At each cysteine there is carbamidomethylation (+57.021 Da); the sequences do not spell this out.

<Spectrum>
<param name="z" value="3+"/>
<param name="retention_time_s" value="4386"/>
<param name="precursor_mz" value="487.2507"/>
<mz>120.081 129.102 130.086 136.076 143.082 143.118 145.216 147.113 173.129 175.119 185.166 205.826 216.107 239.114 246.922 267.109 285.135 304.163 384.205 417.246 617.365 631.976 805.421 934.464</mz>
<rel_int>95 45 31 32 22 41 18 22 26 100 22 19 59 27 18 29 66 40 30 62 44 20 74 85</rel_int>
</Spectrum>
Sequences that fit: {"AAVFHEGMSLLER": "99%"}
Calculated mass: 1458.7289 Da; Precursor error: +0.9 ppm; Source protein: RNA polymerase-associated protein RapA (rapA, B4F2H6); Position in protein: 530-542; Species: Proteus mirabilis; Neutral mass: 1458.730 Da
Assignments:
y1 175.119
y2 304.163
y3 417.246
y5 617.365
y7 805.421
y8 934.464
b2 143.082
internal HE-CO 239.114
internal HE 267.109
internal FH 285.135
internal VFH 384.205
immonium F 120.081

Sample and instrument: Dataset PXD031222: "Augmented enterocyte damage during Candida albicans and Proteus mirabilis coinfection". The study's record names Candida albicans and Proteus mirabilis HI4320. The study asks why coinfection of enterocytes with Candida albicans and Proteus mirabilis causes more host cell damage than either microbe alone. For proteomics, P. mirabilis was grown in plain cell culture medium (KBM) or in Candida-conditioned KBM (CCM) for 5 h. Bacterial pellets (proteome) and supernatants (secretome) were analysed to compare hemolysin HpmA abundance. Sample conditions: strain: HI4320; medium: KBM cell culture medium; treatment: none (unconditioned medium); time: 5 h. The protein sample was treated with trypsin for digestion. Measurements were performed with Q Exactive HF as the instrument.